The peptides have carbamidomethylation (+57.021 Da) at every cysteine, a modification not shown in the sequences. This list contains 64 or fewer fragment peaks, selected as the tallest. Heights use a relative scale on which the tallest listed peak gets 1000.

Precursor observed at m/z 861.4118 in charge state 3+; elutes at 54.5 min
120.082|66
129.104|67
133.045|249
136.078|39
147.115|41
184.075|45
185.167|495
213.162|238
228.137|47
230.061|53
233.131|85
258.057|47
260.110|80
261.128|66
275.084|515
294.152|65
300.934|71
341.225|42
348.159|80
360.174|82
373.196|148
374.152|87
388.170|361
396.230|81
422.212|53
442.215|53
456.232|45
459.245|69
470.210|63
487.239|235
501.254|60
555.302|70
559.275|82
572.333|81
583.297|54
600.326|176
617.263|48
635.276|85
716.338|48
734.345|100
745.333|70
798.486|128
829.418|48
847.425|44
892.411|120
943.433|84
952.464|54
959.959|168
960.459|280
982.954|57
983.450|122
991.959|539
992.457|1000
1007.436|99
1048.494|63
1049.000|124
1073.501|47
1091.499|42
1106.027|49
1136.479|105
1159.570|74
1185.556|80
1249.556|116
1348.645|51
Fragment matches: 120.082: F immonium, 129.104: y(1)-H2O, 133.045: C(cam) immonium, 136.078: Y immonium, 147.115: y(1), 185.167: a(2), 213.162: b(2), 294.152: y(2), 348.159: PYS internal, 373.196: b(3), 374.152: VCN internal, 388.170: CNL internal, 422.212: y(3), 459.245: a(4), 470.210: b(4)-NH3, 487.239: b(4), 559.275: y(4), 572.333: a(5), 583.297: b(5)-NH3, 600.326: b(5), 635.276: PYSGTE internal, 745.333: y(6), 892.411: y(7), 943.433: y(16) 2+, 959.959: y(17)-CH4SO 2+, 960.459: y(17)-CH4SO 2+ isotope, 982.954: y(17)-H2O 2+, 983.450: y(17)-NH3 2+, 991.959: y(17) 2+, 992.457: y(17) 2+ isotope, 1007.436: y(8), 1048.494: y(18) 2+, 1049.000: y(18) 2+ isotope, 1136.479: y(9), 1185.556: y(20) 2+, 1249.556: y(10), 1348.645: y(11)
Suggested sequence: IVCNLPYSGTEVLEDFGEHQM(+15.99)K - 99%
Source protein: Phosphopentomutase (deoB, A0AAW9K3T7); Position in protein: 122-143; Protein's organism: Carnobacterium maltaromaticum; Measured neutral mass: 2581.214 Da; Order not fixed by the main ion series: I1-V2, Y7-E11, G17-E18

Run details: Recorded for this sample: material: bacterial cells; medium: meat simulation medium; time: exponential growth phase. Protein digestion was performed with trypsin. Spectra were acquired by HCD fragmentation; the instrument was Q Exactive HF-X.